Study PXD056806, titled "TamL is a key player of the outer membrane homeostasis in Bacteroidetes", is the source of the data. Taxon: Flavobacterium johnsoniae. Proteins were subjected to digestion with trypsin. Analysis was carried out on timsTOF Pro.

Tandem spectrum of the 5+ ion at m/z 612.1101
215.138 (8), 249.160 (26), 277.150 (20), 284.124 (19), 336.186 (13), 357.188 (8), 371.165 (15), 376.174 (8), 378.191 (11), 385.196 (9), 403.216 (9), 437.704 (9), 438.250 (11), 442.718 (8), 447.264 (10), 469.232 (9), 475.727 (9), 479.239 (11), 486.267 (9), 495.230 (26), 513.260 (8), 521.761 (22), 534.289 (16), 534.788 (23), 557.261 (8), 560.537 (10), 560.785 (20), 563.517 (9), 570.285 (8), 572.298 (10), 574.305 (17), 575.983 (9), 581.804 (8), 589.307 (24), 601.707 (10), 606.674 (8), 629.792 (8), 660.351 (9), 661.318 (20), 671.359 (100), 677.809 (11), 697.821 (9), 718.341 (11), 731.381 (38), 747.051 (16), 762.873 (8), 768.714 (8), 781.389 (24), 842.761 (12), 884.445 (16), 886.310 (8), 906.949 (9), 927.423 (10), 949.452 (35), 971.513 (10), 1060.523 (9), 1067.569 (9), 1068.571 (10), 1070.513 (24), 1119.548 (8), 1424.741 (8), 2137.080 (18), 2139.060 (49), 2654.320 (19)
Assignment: STTLEWTTPVEHIHGNWPGEIPHVYR (0.90)
Modified residues: none; Molecular formula: C140H202N38O40; Theoretical neutral mass: 3055.4941 Da; Error: +6.6 ppm; Explained intensity: 29%; Cleavages seen: 8 of 25; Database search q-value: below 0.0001; Order not shown by the fragments: S1-L4, E5-W6, P9-I13, H14-W17, P18-I21, H23-R26
Fragment ions: y4 at 574.305; y5 at 671.359; y5++ at 336.186; y9 at 1067.569; y9++ at 534.289; y13++ at 781.389; y18 at 2137.080; y19++ at 1119.548; y22 at 2654.320; b4 at 403.216; b6 at 718.341; y18-NH3++ at 1060.523; internal PGE at 284.124; y9 13C at 1068.571